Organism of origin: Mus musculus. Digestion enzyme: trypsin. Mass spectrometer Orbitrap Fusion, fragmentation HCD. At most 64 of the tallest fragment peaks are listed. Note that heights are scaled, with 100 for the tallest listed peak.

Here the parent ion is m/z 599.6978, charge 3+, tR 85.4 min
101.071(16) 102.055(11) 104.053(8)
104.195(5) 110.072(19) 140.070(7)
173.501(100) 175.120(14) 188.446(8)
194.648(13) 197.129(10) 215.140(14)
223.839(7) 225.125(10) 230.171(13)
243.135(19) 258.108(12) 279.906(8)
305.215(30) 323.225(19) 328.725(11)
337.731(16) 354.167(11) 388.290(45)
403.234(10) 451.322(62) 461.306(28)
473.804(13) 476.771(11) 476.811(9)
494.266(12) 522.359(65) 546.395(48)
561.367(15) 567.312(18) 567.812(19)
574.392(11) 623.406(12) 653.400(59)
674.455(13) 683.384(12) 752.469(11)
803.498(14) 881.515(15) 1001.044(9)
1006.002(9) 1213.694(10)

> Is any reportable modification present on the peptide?
Yes. Modification list: a TMTpro tag on K2 and a TMTpro tag on K10.

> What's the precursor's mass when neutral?
Applying (m/z − 1.00728) × 3 yields 1796.072 Da.

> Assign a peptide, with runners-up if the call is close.
  LK(tmtpro)QEIEVMAK(tmtpro), 0.99

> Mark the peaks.
immonium Q 101.071; immonium E 102.055; immonium M 104.053; intact tag 305.215; b3-H2O++ 328.725; b3++ 337.731; y1 451.322; y2 522.359; b2 546.395; y3 653.400; b3 674.455; y4 752.469; b4 803.498; y5 881.515

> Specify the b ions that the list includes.
b2, b3 and b4.